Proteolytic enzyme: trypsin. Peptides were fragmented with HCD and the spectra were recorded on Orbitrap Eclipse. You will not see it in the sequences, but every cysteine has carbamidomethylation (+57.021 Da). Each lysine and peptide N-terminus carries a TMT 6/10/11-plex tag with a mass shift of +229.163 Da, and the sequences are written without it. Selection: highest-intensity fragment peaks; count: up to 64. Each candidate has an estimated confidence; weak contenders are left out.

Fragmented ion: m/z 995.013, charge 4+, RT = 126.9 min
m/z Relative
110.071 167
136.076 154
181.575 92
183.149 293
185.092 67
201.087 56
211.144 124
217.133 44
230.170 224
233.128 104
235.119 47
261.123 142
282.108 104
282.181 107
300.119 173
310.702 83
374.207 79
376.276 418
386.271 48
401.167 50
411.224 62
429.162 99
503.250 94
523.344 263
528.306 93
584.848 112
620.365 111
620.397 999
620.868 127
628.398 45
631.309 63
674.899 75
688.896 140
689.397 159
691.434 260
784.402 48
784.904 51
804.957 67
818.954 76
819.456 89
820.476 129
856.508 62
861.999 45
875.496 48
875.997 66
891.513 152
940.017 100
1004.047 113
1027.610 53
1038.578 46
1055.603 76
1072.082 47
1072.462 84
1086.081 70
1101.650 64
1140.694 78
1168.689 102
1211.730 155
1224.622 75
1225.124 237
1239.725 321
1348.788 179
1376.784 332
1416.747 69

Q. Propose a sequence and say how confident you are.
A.
#1 RIEVEQALAHPYLEQYYDPSDEPIAEAPFK [99%]

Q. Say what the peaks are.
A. y3 = 620.397; y1 = 376.276; b10 = 1376.784; b9 = 1239.725; internal PI-28 = 183.149; y2 = 523.344; y4 = 691.434; cleaved tag = 230.170; a10 = 1348.788; internal DPS = 300.119; immonium H = 110.071; b10^2+ isotope = 689.397; a9 = 1211.730; immonium Y = 136.076; y6 = 891.513; internal PY = 261.123; b10^2+ = 688.896; y5 = 820.476; b9^2+ isotope = 620.868; internal PI = 211.144; b15^2+ = 1004.047; b8^2+ = 584.848; b9^2+ = 620.365; internal PIA = 282.181; internal PY-28 = 233.128; internal DPS-18 = 282.108; b8 = 1168.689; b14^2+ = 940.017; internal PSDE = 429.162; internal PYLE = 503.250; b7^2+ = 528.306; b12^2+ isotope = 819.456; y3^2+ = 310.702; internal PYL = 374.207; a8 = 1140.694; b7 = 1055.603; b12^2+ = 818.954; b18^2+ = 1224.622; internal PS = 185.092; b13^2+ isotope = 875.997; y8 = 1101.650; internal PYLEQ = 631.309; b5 = 856.508; internal EPIA = 411.224; internal AE = 201.087; a7 = 1027.610; b1 = 386.271; b13^2+ = 875.496; internal HP = 235.119; b7-17 = 1038.578; b3 = 628.398

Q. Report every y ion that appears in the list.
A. y1, y2, y3, y4, y5, y6 and y8.

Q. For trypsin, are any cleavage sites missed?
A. 1, C-terminal to R1.

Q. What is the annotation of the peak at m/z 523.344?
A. It is y2 at m/z 523.344: the last 2 residues (FK), charge 1+.